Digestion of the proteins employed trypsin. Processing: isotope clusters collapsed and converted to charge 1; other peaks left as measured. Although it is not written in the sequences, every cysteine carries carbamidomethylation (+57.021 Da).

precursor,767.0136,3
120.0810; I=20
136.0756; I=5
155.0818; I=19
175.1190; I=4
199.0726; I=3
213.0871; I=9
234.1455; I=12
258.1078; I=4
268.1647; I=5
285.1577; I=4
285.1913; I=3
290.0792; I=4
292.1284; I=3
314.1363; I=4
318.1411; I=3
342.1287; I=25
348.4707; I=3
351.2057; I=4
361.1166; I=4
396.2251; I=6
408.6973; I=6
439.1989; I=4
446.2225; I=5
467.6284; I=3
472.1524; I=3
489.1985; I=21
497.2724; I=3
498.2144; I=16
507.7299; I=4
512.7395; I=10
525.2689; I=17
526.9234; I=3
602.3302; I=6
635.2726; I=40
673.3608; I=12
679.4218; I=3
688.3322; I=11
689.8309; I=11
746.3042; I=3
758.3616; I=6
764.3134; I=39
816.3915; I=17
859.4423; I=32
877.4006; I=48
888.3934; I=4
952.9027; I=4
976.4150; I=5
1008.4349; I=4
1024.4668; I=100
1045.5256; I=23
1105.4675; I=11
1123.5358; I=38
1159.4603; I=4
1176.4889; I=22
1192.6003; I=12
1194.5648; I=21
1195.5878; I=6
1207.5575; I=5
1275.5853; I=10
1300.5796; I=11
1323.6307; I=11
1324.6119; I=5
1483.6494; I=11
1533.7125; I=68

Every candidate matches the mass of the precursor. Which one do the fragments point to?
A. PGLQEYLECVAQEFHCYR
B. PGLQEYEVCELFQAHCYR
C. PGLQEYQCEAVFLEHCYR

The answer is C.

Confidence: 99%
Ions assigned:
| m/z | ion |
|---|---|
| 175.12 | y1 |
| 498.21 | y3 |
| 635.27 | y4 |
| 318.14 | y4^2 |
| 764.31 | y5 |
| 877.40 | y6 |
| 439.20 | y6^2 |
| 1024.47 | y7 |
| 512.74 | y7^2 |
| 1123.54 | y8 |
| 1194.56 | y9 |
| 1323.63 | y10 |
| 1483.65 | y11 |
| 155.08 | b2 |
| 268.16 | b3 |
| 396.23 | b4 |
| 525.27 | b5 |
| 688.33 | b6 |
| 816.39 | b7 |
| 976.42 | b8 |
| 1105.47 | b9 |
| 1176.49 | b10 |
| 1275.59 | b11 |
| 746.30 | y5-H2O |
| 1159.46 | b10-NH3 |
| 497.27 | a5 |
| 258.11 | QE internal |
| 290.08 | CE internal |
| 292.13 | YQ internal |
| 361.12 | CEA internal |
| 120.08 | F immonium |
| 136.08 | Y immonium |